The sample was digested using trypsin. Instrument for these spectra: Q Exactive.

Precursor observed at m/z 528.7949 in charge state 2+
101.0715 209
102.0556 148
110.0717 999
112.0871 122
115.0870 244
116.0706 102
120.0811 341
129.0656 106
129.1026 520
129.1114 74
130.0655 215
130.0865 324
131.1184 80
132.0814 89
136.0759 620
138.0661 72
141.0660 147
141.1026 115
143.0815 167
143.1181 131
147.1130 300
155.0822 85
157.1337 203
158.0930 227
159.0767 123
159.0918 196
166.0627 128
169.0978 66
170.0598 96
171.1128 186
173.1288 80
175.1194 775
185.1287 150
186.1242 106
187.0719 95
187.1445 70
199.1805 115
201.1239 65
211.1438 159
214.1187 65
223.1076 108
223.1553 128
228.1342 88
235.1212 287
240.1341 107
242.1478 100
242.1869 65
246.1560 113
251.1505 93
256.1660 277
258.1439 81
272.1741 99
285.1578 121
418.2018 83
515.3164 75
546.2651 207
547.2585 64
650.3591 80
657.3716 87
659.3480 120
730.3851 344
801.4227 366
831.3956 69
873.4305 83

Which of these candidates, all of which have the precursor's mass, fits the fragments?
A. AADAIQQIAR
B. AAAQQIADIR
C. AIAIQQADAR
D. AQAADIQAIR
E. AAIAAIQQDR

E fits best.

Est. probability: 0.99
Marked peaks:
ion	m/z
Imm-Q	101.0715
Imm-R-NH3	112.0871
a2	115.0870
b2	143.0815
y1-NH3	158.0930
y1	175.1194
b3	256.1660
y3	418.2018
y4	546.2651
y5	659.3480
y6	730.3851
y7	801.4227